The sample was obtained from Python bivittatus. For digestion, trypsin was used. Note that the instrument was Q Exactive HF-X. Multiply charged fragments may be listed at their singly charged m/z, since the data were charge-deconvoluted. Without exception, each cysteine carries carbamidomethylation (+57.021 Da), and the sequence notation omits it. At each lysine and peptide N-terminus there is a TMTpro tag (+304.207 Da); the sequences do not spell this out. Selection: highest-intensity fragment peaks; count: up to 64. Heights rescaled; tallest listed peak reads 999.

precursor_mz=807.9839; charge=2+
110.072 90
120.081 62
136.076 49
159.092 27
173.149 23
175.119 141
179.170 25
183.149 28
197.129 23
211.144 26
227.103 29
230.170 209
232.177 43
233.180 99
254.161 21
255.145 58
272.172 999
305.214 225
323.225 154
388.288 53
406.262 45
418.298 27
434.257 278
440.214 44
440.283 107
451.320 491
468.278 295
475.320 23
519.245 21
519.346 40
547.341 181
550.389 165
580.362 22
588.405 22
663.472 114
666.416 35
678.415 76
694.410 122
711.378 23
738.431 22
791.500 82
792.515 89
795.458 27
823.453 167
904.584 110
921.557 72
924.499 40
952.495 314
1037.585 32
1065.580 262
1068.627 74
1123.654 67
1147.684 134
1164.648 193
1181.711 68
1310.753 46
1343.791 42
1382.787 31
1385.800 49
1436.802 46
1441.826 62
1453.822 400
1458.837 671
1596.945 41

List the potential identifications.
ELFEELVK
P(correct): 0.99

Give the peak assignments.
ion	m/z
imm(F)	120.081
cleaved tag	305.214
a1+	406.262
b1+	434.257
y1+	451.320
int(LFEE)	519.245
a2+	519.346
b2+	547.341
y2+	550.389
y3+	663.472
a3+	666.416
b3+	694.410
y4+	792.515
a4+	795.458
b4+	823.453
y5+	921.557
a5+	924.499
b5+	952.495
a6+	1037.585
b6+	1065.580
y6+	1068.627
b7+	1164.648
y7+	1181.711

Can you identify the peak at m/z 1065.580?
At m/z 1065.580: b6+, corresponding to the first 6 residues (ELFEEL), charge 1+.

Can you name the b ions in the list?
b1, b2, b3, b4, b5, b6 and b7.

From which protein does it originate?
Adenosine kinase (ADK, A0A9F5IHS7), residues 63 to 70.

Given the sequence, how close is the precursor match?
The computed m/z is 807.9836; the error is therefore +0.4 ppm.